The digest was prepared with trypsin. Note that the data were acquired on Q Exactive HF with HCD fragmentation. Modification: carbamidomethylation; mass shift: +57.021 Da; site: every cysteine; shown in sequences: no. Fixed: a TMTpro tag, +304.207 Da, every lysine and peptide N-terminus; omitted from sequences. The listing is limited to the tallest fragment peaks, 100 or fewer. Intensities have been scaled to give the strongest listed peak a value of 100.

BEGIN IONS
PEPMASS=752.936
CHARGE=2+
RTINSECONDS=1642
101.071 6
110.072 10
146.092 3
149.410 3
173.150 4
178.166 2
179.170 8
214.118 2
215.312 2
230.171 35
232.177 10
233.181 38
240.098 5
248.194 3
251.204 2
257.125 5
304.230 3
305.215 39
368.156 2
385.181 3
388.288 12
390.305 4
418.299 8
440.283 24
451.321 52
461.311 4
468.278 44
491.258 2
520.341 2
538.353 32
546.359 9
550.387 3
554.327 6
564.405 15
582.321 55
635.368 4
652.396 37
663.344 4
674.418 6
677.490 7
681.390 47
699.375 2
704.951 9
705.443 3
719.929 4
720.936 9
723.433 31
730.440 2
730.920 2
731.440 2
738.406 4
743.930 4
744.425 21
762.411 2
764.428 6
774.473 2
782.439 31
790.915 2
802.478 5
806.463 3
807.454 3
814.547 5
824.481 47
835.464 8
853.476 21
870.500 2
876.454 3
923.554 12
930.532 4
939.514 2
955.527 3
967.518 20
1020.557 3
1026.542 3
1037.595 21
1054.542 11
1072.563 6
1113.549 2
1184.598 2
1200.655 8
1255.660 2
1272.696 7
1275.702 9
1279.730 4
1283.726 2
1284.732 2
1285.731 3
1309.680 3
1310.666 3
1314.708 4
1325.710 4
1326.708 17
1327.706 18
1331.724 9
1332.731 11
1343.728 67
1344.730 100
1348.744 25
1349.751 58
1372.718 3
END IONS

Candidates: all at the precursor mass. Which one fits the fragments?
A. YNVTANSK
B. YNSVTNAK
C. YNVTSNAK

A
Matched ions (b and y): 14 for A, 6 for B and 10 for C.

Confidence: 0.99
Annotation: 214.118 internal NV | 305.215 whole tag | 440.283 a1 | 451.321 y1 | 468.278 b1 | 520.341 y2-H2O | 538.353 y2 | 554.327 a2 | 582.321 b2 | 635.368 y3-NH3 | 652.396 y3 | 681.390 b3 | 723.433 y4 | 743.930 p-H2O^2 | 744.425 p-NH3^2 | 764.428 b4-H2O | 782.439 b4 | 806.463 y5-H2O | 807.454 y5-NH3 | 824.481 y5 | 835.464 b5-H2O | 853.476 b5 | 923.554 y6 | 967.518 b6 | 1020.557 y7-NH3 | 1037.595 y7 | 1054.542 b7